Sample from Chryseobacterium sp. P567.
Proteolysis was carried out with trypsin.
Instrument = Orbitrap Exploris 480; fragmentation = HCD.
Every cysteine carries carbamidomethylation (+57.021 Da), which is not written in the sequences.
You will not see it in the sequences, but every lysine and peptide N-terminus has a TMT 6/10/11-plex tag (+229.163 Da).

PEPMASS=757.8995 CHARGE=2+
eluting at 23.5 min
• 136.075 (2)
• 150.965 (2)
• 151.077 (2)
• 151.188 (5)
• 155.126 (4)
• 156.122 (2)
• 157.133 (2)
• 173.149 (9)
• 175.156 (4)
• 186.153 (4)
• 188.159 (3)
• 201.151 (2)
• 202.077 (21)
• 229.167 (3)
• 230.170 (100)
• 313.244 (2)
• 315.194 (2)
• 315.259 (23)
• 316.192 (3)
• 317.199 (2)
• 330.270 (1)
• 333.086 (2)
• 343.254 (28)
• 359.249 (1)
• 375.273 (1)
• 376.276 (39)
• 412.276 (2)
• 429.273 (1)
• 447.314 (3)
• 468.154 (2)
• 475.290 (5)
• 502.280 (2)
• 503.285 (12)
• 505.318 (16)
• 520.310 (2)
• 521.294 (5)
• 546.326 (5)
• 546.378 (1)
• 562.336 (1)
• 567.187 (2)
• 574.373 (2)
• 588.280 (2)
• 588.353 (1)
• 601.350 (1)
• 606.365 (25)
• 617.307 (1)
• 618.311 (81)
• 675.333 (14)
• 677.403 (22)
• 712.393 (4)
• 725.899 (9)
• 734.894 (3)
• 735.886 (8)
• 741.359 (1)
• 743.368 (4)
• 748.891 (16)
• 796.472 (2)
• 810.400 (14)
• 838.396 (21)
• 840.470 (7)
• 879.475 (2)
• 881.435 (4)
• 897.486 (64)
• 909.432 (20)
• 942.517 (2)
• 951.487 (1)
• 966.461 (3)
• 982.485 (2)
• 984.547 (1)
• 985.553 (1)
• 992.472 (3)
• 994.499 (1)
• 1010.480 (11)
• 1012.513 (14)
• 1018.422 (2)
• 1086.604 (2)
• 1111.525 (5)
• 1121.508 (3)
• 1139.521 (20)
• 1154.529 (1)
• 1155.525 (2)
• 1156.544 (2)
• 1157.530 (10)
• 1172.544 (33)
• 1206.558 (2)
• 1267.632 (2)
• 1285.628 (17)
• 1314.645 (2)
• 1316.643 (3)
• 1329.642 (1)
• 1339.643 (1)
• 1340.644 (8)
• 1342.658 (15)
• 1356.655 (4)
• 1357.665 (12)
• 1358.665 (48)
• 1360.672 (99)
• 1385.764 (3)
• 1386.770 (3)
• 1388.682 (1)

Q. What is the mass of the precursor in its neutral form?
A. 1513.784 Da, from (m/z − 1.00728) × 2.

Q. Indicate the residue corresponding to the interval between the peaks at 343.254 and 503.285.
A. The separation is 160.031, consistent with cysteine (C) with carbamidomethylation at residue mass 160.031.

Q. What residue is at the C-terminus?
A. Lysine, symbol K.

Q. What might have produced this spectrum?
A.
1. LCDGYATEK	99%

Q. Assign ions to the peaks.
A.
imm Y 136.075
intact tag 230.170
a1 315.259
CDG internal 333.086
b1 343.254
y1-NH3 359.249
y1 376.276
a2 475.290
b2 503.285
y2 505.318
y3-H2O 588.353
y3 606.365
b3 618.311
b4 675.333
y4 677.403
precursor-H2O++ 748.891
a5 810.400
b5 838.396
y5 840.470
y6-H2O 879.475
a6 881.435
y6 897.486
b6 909.432
a7 982.485
b7-H2O 992.472
y7-H2O 994.499
b7 1010.480
y7 1012.513
a8 1111.525
b8-H2O 1121.508
b8 1139.521
y8-H2O 1154.529
y8-NH3 1155.525
y8 1172.544

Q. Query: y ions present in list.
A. y1, y2, y3, y4, y5, y6, y7 and y8.

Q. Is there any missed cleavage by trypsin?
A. No missed cleavages.

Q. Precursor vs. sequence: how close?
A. -0.5 ppm, based on a calculated m/z of 757.8999.

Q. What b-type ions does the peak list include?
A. b1, b2, b3, b4, b5, b6, b7 and b8.